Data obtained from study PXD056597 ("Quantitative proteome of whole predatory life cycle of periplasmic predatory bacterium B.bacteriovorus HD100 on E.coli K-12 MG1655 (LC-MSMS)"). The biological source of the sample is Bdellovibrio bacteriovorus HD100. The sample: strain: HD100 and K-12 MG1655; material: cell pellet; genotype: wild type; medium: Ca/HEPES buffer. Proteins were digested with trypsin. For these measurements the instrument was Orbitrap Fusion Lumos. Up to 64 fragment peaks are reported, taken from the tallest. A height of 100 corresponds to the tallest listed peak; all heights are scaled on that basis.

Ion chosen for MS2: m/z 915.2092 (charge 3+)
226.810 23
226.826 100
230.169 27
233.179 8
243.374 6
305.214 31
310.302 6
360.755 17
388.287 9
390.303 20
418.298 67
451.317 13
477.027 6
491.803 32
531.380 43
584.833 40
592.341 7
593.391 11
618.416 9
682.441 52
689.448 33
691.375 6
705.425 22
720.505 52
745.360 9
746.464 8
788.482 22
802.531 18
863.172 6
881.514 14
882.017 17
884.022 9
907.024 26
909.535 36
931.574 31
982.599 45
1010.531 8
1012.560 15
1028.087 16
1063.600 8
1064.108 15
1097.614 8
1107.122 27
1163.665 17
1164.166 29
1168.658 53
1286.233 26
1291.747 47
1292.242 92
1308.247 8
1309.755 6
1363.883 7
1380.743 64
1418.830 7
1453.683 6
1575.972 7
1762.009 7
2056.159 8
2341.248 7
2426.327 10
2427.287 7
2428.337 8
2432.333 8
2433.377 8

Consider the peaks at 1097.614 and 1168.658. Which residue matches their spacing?
With a residue mass of 71.037, alanine (A) matches the gap of 71.044.

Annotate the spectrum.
[(418.30, "b1"), (1380.74, "y9"), (1168.66, "y7"), (682.44, "b7^2"), (720.51, "y3"), (982.60, "y5"), (531.38, "b2"), (584.83, "y7^2"), (909.54, "prec-17^3"), (689.45, "b4"), (491.80, "y5^2"), (305.21, "intact tag"), (931.57, "b6"), (1164.17, "y15^2 iso1"), (1107.12, "y14^2"), (907.02, "y10^2"), (788.48, "b9^2"), (390.30, "a1"), (802.53, "b5"), (360.76, "y3^2"), (882.02, "b11^2 iso1"), (1163.67, "y15^2"), (1028.09, "y12^2"), (1064.11, "y13^2 iso1"), (1012.56, "b13^2"), (881.51, "b11^2"), (618.42, "b3"), (1063.60, "y13^2"), (1097.61, "y6"), (1363.88, "b7"), (1575.97, "b9"), (1762.01, "b11")]

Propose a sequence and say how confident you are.
[+304.2071]-LISALEK[+304.2071]PDADFDK[+304.2071]LR - almost certain

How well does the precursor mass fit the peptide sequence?
The calculated m/z is 915.2107, so the error is -1.6 ppm.